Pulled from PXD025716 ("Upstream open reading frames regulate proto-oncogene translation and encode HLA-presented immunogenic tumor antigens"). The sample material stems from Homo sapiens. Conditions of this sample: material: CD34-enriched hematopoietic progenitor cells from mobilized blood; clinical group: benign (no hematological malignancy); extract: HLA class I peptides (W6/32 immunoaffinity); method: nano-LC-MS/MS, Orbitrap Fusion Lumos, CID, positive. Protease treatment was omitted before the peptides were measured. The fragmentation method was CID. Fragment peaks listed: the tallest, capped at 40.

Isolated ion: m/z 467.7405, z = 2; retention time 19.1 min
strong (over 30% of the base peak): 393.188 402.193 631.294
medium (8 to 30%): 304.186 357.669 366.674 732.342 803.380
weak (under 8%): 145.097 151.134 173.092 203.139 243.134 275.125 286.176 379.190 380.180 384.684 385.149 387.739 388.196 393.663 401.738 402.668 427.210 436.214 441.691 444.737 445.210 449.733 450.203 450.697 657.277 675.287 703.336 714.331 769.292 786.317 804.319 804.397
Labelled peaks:
y2 +AL 203.14
y3 +T 304.19
b2 +HH 275.13
b6 631.29
b7 +T 732.34
b7^2+ 366.67
b8 +A 803.38
b8^2+ 402.19
y3-H2O 286.18
b7-H2O 714.33
b7-H2O^2+ 357.67
b8-H2O^2+ 393.19
int(TA-CO) 145.10
int(TA) 173.09
Best hit: HHEAGVTAL (0.99)
Monoisotopic mass: 933.4668 Da | Mass error: -0.4 ppm | Share of listed intensity explained: 75% | Backbone bonds with an ion: 4 of 8 | Protein's organism: Homo sapiens